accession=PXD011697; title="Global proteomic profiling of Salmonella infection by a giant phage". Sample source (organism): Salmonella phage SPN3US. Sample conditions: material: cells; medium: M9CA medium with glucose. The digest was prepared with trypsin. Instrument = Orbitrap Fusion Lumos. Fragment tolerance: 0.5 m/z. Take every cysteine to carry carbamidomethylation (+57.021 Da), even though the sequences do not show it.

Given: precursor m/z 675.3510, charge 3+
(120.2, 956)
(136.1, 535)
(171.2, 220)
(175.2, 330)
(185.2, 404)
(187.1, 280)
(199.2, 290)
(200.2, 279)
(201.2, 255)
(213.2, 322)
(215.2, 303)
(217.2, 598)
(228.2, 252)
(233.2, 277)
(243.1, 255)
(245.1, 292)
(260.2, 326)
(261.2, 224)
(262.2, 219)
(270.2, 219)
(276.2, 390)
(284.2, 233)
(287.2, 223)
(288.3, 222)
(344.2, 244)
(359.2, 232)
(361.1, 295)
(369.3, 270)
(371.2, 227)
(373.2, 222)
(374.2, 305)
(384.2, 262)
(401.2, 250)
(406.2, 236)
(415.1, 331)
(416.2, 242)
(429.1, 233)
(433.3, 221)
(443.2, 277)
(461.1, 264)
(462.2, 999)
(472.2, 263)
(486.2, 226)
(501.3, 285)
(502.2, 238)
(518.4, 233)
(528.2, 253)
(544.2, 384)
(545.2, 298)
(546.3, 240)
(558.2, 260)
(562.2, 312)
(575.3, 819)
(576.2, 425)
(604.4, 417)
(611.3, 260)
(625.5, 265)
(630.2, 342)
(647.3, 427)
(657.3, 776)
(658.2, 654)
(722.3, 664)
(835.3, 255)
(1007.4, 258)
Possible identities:
1) MIAGLETITSGDLFIGETR | 0.99
Modifications: none
Precursor error: +0.8 ppm
Intensity explained: 29%
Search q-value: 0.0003
Residues the ladder does not order: M1-I2, A3-G4, E6-S10, G11-D12, G16-E17
Fragment ions: {"immonium F": 120.2, "y1+": 175.2, "a2+": 217.2, "b2+": 245.1, "y2+": 276.2, "b4+": 373.2, "y4+": 462.2, "b5+": 486.2, "y5-NH3+": 558.2, "y5+": 575.3, "y6+": 722.3, "y7+": 835.3, "y9+": 1007.4}